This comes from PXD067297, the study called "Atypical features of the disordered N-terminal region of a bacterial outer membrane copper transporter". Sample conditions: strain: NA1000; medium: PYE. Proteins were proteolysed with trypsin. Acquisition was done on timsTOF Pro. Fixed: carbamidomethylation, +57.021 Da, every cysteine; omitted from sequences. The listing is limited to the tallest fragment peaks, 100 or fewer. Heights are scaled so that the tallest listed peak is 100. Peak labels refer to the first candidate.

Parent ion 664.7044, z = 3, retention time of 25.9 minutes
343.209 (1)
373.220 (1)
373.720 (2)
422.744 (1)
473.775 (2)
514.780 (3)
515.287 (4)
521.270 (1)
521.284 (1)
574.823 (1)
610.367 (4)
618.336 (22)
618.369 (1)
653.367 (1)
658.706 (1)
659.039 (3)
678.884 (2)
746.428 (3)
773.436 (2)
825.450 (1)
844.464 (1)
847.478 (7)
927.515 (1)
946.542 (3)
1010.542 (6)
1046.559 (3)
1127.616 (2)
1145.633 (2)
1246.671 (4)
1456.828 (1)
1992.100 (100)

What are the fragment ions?
b3+ 343.209 | y6++ 373.720 | b8++ 422.744 | y8++ 473.775 | b10-H2O++ 514.780 | y9-H2O++ 515.287 | y4+ 521.284 | y10++ 574.823 | b6+ 610.367 | y5+ 618.336 | precursor-H2O+++ 658.706 | precursor-NH3+++ 659.039 | b13-H2O++ 678.884 | y6+ 746.428 | b7+ 773.436 | y15++ 825.450 | b8+ 844.464 | y7+ 847.478 | b9-H2O+ 927.515 | y8+ 946.542 | b10+ 1046.559 | b11-H2O+ 1127.616 | b11+ 1145.633 | b12+ 1246.671 | precursor+ 1992.100

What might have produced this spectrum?
1. VSRPGIYATTVTKPAQFR (high)